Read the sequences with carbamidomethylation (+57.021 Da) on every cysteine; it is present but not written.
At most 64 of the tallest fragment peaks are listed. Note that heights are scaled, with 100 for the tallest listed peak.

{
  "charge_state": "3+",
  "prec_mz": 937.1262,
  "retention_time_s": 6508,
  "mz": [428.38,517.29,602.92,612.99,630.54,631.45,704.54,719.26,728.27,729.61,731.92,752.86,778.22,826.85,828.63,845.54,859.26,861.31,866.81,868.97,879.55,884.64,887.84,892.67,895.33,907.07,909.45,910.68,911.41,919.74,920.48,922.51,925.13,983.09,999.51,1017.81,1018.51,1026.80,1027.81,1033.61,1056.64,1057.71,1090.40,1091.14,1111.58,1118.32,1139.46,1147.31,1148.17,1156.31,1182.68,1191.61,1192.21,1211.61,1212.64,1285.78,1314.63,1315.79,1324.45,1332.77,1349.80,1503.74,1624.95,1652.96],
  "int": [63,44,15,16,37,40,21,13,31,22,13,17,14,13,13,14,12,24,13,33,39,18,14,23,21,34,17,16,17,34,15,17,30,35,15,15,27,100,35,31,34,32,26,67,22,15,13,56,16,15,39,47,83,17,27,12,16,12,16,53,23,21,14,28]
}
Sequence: (fo)-IVEFLQSFDEITAMTGDGVNDAPALK [uncertain]
Neutral mass: 2808.357 Da
Explained peaks:
y(4) 428.38
y(7) 728.27
y(9) 884.64
y(10) 999.51
y(11) 1056.64
y(18)²⁺ 909.45
y(19)²⁺ 983.09
y(20)²⁺ 1026.80
y(22)²⁺ 1147.31
b(4) 517.29
b(5) 630.54
b(7) 845.54
b(11) 1349.80
b(14) 1652.96
b(14)²⁺ 826.85
b(21)²⁺ 1156.31
b(22)²⁺ 1191.61
y(20)-H2O²⁺ 1017.81
b(13)-H2O 1503.74
b(22)-H2O²⁺ 1182.68

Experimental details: Sample: Mus musculus. The study asks how aging changes the heart proteome and phosphoproteome in mice, and whether the mitochondria-targeted peptide elamipretide (SS-31) reverses these changes. Hearts from young mice, old mice, and old mice treated with elamipretide for 8 weeks were analysed by label-free shotgun proteomics. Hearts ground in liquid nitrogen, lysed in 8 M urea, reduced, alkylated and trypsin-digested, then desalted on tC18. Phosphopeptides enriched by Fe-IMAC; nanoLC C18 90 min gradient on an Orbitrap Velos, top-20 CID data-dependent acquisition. The sample: material: heart; extract: phosphopeptide enrichment (Fe-IMAC); method: LTQ Orbitrap Velos, CID ion trap MS/MS. The peptides come from proteins digested with trypsin. Precursor fragmentation: CID. Fragments were measured at unit resolution, so match them within 0.5 m/z.